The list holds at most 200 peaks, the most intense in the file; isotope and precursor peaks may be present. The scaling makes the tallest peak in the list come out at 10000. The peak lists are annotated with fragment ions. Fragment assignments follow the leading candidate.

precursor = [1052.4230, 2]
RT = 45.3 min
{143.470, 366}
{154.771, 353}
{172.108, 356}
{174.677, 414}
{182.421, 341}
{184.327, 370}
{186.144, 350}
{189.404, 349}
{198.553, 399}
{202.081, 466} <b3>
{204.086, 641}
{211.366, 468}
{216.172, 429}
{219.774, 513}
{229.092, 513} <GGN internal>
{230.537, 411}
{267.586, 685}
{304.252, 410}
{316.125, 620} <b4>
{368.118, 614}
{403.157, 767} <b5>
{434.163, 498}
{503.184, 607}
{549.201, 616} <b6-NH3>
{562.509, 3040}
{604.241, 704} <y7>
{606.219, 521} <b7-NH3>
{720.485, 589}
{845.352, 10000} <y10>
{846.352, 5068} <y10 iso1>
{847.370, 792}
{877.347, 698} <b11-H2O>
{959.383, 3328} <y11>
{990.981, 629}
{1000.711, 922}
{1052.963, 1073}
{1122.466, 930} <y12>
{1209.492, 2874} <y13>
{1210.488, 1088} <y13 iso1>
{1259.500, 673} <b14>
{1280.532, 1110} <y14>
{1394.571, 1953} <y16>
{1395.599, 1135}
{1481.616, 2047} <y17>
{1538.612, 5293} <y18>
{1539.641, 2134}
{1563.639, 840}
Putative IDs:
1. SGGNSYGSGGASYNPGSHGGYGGG: 0.99
Modifications: none
Chemical formula: C86H118N28O35
Precursor error: +0.0 ppm
Bonds covered: 12 of 23
Order not fixed by the main ion series: S1-G3, P15-S17, H18-G24

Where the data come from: Biological source: Homo sapiens. Recorded for this sample: strain: NB4; material: cells; medium: RPMI-1640; method: label-free nanoLC-MS/MS, Q Exactive, Top10 HCD. For these spectra the fragmentation method was HCD.